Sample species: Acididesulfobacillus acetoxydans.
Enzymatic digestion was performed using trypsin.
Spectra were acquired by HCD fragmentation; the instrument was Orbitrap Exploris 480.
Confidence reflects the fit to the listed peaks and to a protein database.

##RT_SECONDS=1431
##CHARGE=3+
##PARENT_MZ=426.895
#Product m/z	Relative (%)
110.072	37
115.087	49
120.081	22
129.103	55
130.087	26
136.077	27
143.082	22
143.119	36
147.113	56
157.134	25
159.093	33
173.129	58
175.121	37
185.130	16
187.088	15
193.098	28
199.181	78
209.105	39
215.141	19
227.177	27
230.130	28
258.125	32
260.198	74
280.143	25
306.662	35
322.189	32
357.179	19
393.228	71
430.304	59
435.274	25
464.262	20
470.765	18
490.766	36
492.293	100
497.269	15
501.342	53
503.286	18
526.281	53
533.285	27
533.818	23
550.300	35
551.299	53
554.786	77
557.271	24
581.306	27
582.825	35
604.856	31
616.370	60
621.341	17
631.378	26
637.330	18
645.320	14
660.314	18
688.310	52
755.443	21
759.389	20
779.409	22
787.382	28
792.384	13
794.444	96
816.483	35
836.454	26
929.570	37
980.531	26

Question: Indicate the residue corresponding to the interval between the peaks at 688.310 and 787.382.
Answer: Peak-to-peak difference 99.072; matches valine (V), residue mass 99.068.

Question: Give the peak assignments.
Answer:
492.293: y4
554.786: y9++
393.228: y3
688.310: b6
175.121: y1
143.119: a2
322.189: y2
787.382: b7
557.271: b5
120.081: immonium F
759.389: a7
660.314: a6
497.269: y8++

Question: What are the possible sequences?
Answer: GIDRDMVVAFR
Match confidence: secure, 99%
Probable second peptide in the scan: AAAHLSLDAGILK [z=3] - b2 143.082, y1 147.113, y2 260.198, y4 430.304, b5 464.262, y5 501.342, b6 551.299, y6 616.370, b8 779.409, y8 816.483, y9 929.570